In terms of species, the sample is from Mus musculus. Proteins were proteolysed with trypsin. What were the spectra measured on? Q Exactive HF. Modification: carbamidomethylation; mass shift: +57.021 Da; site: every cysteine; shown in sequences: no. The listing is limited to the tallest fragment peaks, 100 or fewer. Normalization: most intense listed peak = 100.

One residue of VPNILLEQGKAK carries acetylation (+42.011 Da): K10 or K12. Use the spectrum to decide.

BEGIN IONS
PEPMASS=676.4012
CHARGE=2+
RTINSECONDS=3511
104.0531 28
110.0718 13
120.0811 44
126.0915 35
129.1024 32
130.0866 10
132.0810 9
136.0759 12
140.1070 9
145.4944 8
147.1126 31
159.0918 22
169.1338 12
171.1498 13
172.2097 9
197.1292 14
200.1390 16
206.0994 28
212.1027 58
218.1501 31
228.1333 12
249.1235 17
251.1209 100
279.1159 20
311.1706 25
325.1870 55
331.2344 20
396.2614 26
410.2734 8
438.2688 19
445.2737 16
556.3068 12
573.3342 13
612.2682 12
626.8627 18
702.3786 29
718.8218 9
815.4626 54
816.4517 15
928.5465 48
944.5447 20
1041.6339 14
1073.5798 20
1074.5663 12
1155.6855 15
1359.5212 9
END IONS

The assignment to K10 agrees with y1 at 147.1126 and y2 at 218.1501, while the assignment to K12 does not. The modification lies on K10, hence VPNILLEQGK[Acetyl]AK.

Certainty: confident
Assigned peaks: 126.0915 -> imm(K(ac)-NH3) | 129.1024 -> y1-H2O | 130.0866 -> y1-NH3 | 147.1126 -> y1 | 169.1338 -> a2 | 197.1292 -> b2 | 200.1390 -> y2-H2O | 218.1501 -> y2 | 311.1706 -> b3 | 325.1870 -> int PNI | 438.2688 -> int PNIL | 445.2737 -> y4 | 556.3068 -> y5-NH3 | 573.3342 -> y5 | 626.8627 -> y11²⁺ | 702.3786 -> y6 | 815.4626 -> y7 | 928.5465 -> y8 | 1041.6339 -> y9 | 1155.6855 -> y10